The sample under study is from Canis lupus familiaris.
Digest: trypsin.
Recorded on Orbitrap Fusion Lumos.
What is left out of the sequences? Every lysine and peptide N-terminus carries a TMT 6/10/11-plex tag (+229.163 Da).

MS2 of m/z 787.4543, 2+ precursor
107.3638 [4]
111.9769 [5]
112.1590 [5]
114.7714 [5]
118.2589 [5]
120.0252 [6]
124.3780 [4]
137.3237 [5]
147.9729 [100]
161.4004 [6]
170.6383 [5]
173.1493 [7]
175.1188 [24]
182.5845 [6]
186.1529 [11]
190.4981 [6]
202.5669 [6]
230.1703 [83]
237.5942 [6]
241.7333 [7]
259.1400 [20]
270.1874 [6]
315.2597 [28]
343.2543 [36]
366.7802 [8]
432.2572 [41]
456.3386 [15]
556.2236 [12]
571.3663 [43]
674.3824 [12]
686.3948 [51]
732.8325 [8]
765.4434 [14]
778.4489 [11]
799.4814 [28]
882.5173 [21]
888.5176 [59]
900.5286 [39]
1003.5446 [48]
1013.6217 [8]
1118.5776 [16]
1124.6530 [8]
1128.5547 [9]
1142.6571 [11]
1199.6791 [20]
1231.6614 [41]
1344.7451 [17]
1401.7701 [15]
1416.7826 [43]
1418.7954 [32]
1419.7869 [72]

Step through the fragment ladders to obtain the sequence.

The precursor at m/z 787.4543, charge 2+, has a neutral mass of 1572.894 Da.

Starting from water plus a proton (19.018), the y series reads from the C-terminus:
y1 175.1188: +156.1010 = R
y? 432.2572: +257.1384 = a mass that would fit R + T
y? 674.3824: +242.1252 = a mass that would fit E + L/I
y? 888.5176: +214.1352 = a mass that would fit L/I + T
y? 1003.5446: +115.0270 = D
y? 1118.5776: +115.0330 = D
y? 1231.6614: +113.0838 = L/I
Gap between the last y ion and the whole peptide (MH+): 342.24 = L/I with the terminal +229.16

Beginning at a proton (1.007), read the b ions from the N-terminus:
b1 343.2543: +342.2470 = L/I with the terminal +229.16
b2 456.3386: +113.0843 = L/I
b3 571.3663: +115.0277 = D
b4 686.3948: +115.0285 = D
b5 799.4814: +113.0866 = L/I
b6 900.5286: +101.0472 = T
b7 1013.6217: +113.0931 = L/I
b8 1142.6571: +129.0354 = E
b9 1199.6791: +57.0220 = G
MH+ less water exceeds the last b ion by 356.21, corresponding to a gap, left open

From b 1199.6791, y 175.1188 and the neutral mass: 200.11 = a mass that would fit L/I + S, or T + V

Together the steps give LLDDLTLEG{200.11}R, with each open stretch written as its mass. Mass does not tell L from I, so L stands for either.

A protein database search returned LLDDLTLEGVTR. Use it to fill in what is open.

VT accounts for the 200.11 gap (calc. 200.116).
The peptide's calculated mass is 1572.893 Da.

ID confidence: confident, 99%
Peak labels: y1+ 175.1188; intact tag 230.1703; y2-NH3+ 259.1400; a1+ 315.2597; b1+ 343.2543; y4+ 432.2572; b2+ 456.3386; b3+ 571.3663; y6+ 674.3824; b4+ 686.3948; parent-H2O++ 778.4489; b5+ 799.4814; b6-H2O+ 882.5173; y8+ 888.5176; b6+ 900.5286; y9+ 1003.5446; b7+ 1013.6217; y10+ 1118.5776; b8-H2O+ 1124.6530; b8+ 1142.6571; b9+ 1199.6791; y11+ 1231.6614